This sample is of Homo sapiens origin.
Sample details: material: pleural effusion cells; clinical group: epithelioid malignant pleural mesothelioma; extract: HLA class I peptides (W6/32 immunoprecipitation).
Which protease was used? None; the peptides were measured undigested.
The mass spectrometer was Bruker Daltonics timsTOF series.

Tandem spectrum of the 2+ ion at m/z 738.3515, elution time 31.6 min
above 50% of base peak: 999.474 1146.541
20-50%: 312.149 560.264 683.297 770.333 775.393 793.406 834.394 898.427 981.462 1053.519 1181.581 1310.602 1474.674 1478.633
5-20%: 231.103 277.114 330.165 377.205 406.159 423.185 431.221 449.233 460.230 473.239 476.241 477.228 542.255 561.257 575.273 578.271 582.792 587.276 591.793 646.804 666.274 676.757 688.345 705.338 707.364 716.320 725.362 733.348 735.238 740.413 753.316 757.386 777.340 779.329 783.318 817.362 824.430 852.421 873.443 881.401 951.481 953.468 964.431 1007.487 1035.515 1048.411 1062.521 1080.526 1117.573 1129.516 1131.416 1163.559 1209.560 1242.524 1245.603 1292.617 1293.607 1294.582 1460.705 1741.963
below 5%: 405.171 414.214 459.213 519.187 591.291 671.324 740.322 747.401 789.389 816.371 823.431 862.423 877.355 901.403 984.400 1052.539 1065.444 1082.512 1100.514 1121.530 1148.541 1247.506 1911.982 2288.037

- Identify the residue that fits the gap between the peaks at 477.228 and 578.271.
  The spacing of 101.043 matches threonine (T), whose residue mass is 101.048.

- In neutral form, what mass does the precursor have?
  The calculation (m/z − 1.00728) × 2 returns 1474.688 Da.

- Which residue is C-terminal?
  F = phenylalanine.

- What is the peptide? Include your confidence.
  ETVFTKSPYQEF (prob. 99%)

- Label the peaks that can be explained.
  1146.54 is y9, 999.47 is y8, 981.46 is y8-H2O, 898.43 is y7, 1053.52 is b9, 683.30 is y5, 770.33 is y6, 1310.60 is b11, 1181.58 is b10, 775.39 is b7-H2O, 793.41 is b7, 312.15 is b3-H2O, 560.26 is b5-H2O, 1035.52 is b9-H2O, 277.11 is y2-H2O, 1163.56 is b10-H2O, 477.23 is b4, 1245.60 is y10, 1293.61 is b11-NH3, 330.17 is b3, 423.19 is y3, 646.80 is b11-H2O^2, 476.24 is int. KSPY, 1129.52 is y9-NH3, 666.27 is y5-NH3, 881.40 is y7-NH3, 578.27 is b5, 406.16 is y3-NH3, 1292.62 is b11-H2O, 449.23 is a4, 873.44 is b8-NH3, 753.32 is y6-NH3, 405.17 is y3-H2O, 591.29 is b10^2

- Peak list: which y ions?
  y3, y5, y6, y7, y8, y9 and y10.

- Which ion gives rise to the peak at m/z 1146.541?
  The peak at m/z 1146.541 is assigned to y9, which represents the last 9 residues (FTKSPYQEF), charge 1+.

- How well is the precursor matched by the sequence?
  Error -6.5 ppm vs. calculated m/z 738.3563.

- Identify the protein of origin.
  Small ribosomal subunit protein uS5 (RPS2, P15880), residues 258 to 269.